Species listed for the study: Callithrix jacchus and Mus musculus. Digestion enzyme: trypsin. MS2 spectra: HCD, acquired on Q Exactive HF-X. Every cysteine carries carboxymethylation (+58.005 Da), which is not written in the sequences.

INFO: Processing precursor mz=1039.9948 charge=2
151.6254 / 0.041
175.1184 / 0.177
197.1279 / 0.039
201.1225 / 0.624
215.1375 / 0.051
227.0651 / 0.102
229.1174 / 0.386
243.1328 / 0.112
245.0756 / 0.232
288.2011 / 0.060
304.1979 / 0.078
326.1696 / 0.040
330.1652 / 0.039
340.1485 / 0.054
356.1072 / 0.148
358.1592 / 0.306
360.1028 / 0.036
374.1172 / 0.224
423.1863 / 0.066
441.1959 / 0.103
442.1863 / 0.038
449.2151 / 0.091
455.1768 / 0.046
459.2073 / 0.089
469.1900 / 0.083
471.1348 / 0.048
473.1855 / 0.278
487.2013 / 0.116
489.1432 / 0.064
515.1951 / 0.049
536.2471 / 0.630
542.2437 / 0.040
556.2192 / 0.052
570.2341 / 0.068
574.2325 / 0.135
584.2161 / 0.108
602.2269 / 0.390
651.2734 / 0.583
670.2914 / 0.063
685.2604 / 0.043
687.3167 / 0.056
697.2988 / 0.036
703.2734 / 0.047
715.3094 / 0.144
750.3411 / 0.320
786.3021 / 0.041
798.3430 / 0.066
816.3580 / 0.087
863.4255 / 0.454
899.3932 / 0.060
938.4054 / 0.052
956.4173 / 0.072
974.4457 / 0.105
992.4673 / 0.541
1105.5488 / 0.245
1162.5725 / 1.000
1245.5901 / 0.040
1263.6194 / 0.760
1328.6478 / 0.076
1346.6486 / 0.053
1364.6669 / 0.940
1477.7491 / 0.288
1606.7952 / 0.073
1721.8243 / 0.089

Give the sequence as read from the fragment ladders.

The 2+ precursor at m/z 1039.9948 corresponds to a neutral mass of 2077.975 Da.

y ladder as read from the C-terminus, with water plus a proton (19.018) as the base:
y1 175.1184: +156.1006 = R
y2 288.2011: +113.0827 = L/I
y3 449.2151: +161.0140 = C(+58.01)
y4 536.2471: +87.0320 = S
y5 651.2734: +115.0263 = D
y6 750.3411: +99.0677 = V
y7 863.4255: +113.0844 = L/I
y8 992.4673: +129.0418 = E
y9 1105.5488: +113.0815 = L/I
y10 1162.5725: +57.0237 = G
y11 1263.6194: +101.0469 = T
y12 1364.6669: +101.0475 = T
y13 1477.7491: +113.0822 = L/I
y14 1606.7952: +129.0461 = E
y15 1721.8243: +115.0291 = D
Difference between MH+ and the last y ion: 357.16 = an unread stretch

b series from the N-terminal end, starting value H+ (1.007):
b2 229.1174: +228.1101 = a gap (could be D + L/I, or E + V, or M + P, in either order)
b3 358.1592: +129.0418 = E
b4 473.1855: +115.0263 = D
b5 602.2269: +129.0414 = E
b6 715.3094: +113.0825 = L/I
b7 816.3580: +101.0486 = T

These steps get as far as [228.1101]EDELTTGLELVDSCLR, leaving the gaps open. L = Leu or Ile.

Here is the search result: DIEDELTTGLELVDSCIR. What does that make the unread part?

228.1101 = DI (calculated 228.111)
Its calculated mass is 2077.973 Da, and the precursor gives 2077.975.

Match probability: 0.99
Peak annotations:
y10: 1162.5725
y12: 1364.6669
y11: 1263.6194
y4: 536.2471
a2: 201.1225
y5: 651.2734
y8: 992.4673
y7: 863.4255
b5: 602.2269
b2: 229.1174
y6: 750.3411
b3: 358.1592
y13: 1477.7491
b4: 473.1855
y9: 1105.5488
internal ED: 245.0756
internal EDE: 374.1172
y1: 175.1184
internal EDE-H2O: 356.1072
b6: 715.3094
a5: 574.2325
internal IEDE: 487.2013
internal IE: 243.1328
b5-H2O: 584.2161
internal ED-H2O: 227.0651
y3: 449.2151
y15: 1721.8243
internal DELT: 459.2073
b7: 816.3580
y14: 1606.7952
b9-H2O: 956.4173
b7-H2O: 798.3430
y2: 288.2011
b8-H2O: 899.3932
a6: 687.3167
b3-H2O: 340.1485
y12-H2O: 1346.6486
internal LT: 215.1375
b4-H2O: 455.1768
internal LT-H2O: 197.1279
a3: 330.1652
b6-H2O: 697.2988